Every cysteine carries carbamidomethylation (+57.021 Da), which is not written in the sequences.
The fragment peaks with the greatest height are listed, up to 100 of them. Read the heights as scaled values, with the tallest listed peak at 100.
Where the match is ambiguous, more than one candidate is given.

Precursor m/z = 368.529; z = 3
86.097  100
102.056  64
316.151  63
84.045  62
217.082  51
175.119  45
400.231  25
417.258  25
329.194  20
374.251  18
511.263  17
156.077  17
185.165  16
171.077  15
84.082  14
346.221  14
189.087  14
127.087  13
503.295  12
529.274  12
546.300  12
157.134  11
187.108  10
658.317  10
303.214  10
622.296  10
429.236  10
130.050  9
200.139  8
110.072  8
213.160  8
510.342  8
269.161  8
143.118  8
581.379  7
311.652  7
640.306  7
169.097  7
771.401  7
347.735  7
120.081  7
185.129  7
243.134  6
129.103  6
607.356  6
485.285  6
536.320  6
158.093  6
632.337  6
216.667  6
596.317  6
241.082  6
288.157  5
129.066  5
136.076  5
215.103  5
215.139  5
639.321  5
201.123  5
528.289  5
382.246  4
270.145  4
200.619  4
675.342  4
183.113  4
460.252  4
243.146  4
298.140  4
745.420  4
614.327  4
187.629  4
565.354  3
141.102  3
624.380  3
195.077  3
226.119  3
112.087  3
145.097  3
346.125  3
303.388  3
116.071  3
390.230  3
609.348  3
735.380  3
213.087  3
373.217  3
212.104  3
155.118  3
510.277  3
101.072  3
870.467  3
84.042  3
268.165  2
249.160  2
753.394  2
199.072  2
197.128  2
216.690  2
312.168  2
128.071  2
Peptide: TDVLEEAK[Carbamyl]R (90%)
Mods: carbamylation on K8; Calculated mass: 1102.5619 Da; Cleavages seen: 7 of 8; Source protein: Acetyl-CoA decarbonylase/synthase complex subunit alpha (cdhA, A0A2L1C7U5); Species: Methanococcus maripaludis; Measured neutral mass: 1102.565 Da
Annotation:
- imm(L/I), 86.097
- imm(E), 102.056
- b3, 316.151
- imm(E-18), 84.045
- b2, 217.082
- y1, 175.119
- y3-17, 400.231
- y3, 417.258
- y2-17, 329.194
- int. VL-28, 185.165
- y2, 346.221
- a2, 189.087
- y4-17, 529.274
- y4, 546.300
- int. DV-28, 187.108
- y5-17, 658.317
- b4, 429.236
- int. VL, 213.160
- y6-17, 771.401
- int. LE, 243.134
- y1-17, 158.093
- a3, 288.157
- int. DV, 215.103
- int. LE-28, 215.139
- y4-18, 528.289
- y3-17^2+, 200.619
- y5, 675.342
- int. AK[Carbamyl], 243.146
- b3-18, 298.140
- imm(R-17), 112.087
- y7-17, 870.467
- b2-18, 199.072

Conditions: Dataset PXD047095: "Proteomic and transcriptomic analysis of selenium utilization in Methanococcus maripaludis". Sample from Methanococcus maripaludis. Cell pellets lysed in urea/thiourea, reduced with DTT, alkylated with iodoacetamide, trypsin digested, ZipTip C18 desalted; nanoLC on Acclaim PepMap C18 with label-free DDA on a Q Exactive HF via NanoMate. Experimental condition: strain: JJ (DSM 2067); genome: CP026606; material: cells; medium: McSe medium. The peptides come from proteins digested with trypsin. For these spectra the fragmentation method was HCD.